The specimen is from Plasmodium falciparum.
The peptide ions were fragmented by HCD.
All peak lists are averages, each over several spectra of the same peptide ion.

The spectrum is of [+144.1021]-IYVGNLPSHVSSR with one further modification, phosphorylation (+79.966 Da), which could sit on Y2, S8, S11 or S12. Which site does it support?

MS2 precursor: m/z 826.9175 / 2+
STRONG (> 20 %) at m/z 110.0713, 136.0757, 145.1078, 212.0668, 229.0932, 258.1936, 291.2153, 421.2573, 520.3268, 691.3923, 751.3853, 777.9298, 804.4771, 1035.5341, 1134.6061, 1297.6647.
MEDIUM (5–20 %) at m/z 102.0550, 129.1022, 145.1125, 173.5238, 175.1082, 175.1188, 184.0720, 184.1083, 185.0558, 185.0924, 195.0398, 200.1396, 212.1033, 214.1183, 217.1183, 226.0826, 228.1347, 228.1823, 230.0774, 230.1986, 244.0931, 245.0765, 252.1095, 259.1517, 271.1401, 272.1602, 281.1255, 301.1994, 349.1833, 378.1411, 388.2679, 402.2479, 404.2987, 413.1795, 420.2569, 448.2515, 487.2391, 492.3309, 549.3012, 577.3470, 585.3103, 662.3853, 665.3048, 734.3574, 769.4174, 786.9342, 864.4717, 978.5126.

The modified residue is S8: [+144.1021]-IYVGNLPS[+79.9663]HVSSR. Compatible with y3 at 349.1833, y4 at 448.2515 and y5 at 585.3103: S8. Not compatible: S11. Checked against y3 at 349.1833, y4 at 448.2515 and y5 at 585.3103: S8 fits, no fit for S12. The evidence from b2 at 421.2573, b3 at 520.3268 and b5 at 691.3923 fits S8 and not Y2.

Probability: 99%
Identified fragments:
| m/z | ion |
|---|---|
| 110.0713 | imm(H) |
| 136.0757 | imm(Y) |
| 145.1078 | cleaved tag |
| 175.1188 | y1 |
| 200.1396 | internal-NL-CO |
| 228.1347 | internal-NL |
| 230.1986 | a1 |
| 258.1936 | b1 |
| 271.1401 | internal-VGN |
| 349.1833 | y3 |
| 378.1411 | internal-LPS[+79.9663] |
| 421.2573 | b2 |
| 448.2515 | y4 |
| 492.3309 | a3 |
| 520.3268 | b3 |
| 577.3470 | b4 |
| 585.3103 | y5 |
| 691.3923 | b5 |
| 751.3853 | y7-H3PO4 |
| 777.9298 | precursor-H3PO4++ |
| 804.4771 | b6 |
| 864.4717 | y8-H3PO4 |
| 978.5126 | y9-H3PO4 |
| 1035.5341 | y10-H3PO4 |
| 1134.6061 | y11-H3PO4 |
| 1297.6647 | y12-H3PO4 |